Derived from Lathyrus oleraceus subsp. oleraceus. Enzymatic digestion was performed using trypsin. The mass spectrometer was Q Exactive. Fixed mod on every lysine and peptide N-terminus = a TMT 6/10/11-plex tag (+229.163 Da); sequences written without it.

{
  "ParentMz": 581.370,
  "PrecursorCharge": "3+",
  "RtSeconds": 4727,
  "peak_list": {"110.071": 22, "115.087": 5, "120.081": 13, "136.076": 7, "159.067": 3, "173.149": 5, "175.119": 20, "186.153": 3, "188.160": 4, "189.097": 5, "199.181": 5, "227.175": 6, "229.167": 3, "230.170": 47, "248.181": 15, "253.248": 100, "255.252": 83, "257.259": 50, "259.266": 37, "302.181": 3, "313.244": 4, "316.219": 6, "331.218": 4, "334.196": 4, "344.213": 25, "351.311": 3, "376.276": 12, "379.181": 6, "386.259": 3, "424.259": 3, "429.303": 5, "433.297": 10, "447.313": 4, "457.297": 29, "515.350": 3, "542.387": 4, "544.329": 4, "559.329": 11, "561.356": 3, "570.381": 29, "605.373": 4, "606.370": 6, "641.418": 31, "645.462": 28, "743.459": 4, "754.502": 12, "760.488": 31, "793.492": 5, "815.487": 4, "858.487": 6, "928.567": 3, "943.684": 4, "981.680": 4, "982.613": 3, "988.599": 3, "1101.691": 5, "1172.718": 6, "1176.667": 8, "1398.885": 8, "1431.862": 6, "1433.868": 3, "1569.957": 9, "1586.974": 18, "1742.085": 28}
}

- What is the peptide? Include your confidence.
  NLLALIDDLKR [99%]

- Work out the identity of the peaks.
  230.170: whole tag, 641.418: b4, 760.488: y4, 570.381: b3, 457.297: b2, 645.462: y3, 1742.085: parent, 344.213: b1, 175.119: y1, 754.502: b5, 1398.885: y10, 316.219: a1, 858.487: y5-NH3, 1172.718: y8, 429.303: a2, 1101.691: y7, 743.459: y4-NH3, 542.387: a3, 515.350: y2-NH3, 982.613: b7, 988.599: y6

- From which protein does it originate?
  Glycosyltransferase (KIW84_041080, A0A9D4XC23, Pisum sativum), residues 474 to 484.